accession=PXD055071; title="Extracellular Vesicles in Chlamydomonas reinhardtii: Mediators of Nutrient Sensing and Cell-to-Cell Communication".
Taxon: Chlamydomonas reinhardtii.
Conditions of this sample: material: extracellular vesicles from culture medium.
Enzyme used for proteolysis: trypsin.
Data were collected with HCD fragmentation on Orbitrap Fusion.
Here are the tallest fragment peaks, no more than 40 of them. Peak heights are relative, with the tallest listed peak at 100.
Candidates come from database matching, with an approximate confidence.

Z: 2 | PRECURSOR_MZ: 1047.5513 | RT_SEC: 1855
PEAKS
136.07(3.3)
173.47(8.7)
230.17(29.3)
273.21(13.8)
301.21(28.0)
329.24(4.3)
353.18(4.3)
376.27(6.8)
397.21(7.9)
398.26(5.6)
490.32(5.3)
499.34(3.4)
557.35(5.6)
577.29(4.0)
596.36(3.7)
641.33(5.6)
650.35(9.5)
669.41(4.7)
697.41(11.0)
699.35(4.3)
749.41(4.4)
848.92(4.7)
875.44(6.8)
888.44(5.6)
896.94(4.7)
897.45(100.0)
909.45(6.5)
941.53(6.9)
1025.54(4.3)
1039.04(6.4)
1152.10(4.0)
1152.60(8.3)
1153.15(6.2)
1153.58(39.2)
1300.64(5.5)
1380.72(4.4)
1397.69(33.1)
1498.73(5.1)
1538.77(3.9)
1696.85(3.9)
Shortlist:
  (+229.16)-APPTTPFPFC(+57.02)VC(+57.02)NK(+229.16) (99%)
Specificity: one end was not made by the enzyme
Order not shown by the fragments: P3-T4, P8-F9
Explained peaks: 230.17 [cleaved tag], 273.21 [a1], 301.21 [b1], 376.27 [y1], 397.21 [int. PPTT], 398.26 [b2], 490.32 [y2], 577.29 [y7(2+)], 596.36 [b4], 641.33 [int. PPTTPF], 650.35 [y3], 669.41 [a5], 697.41 [b5], 699.35 [y9(2+)], 749.41 [y4], 848.92 [y12(2+)], 888.44 [y13-H2O(2+)], 897.45 [y13(2+)], 909.45 [y5], 941.53 [b7], 1039.04 [precursor-NH3(2+)], 1153.58 [y7], 1300.64 [y8], 1397.69 [y9], 1498.73 [y10], 1696.85 [y12]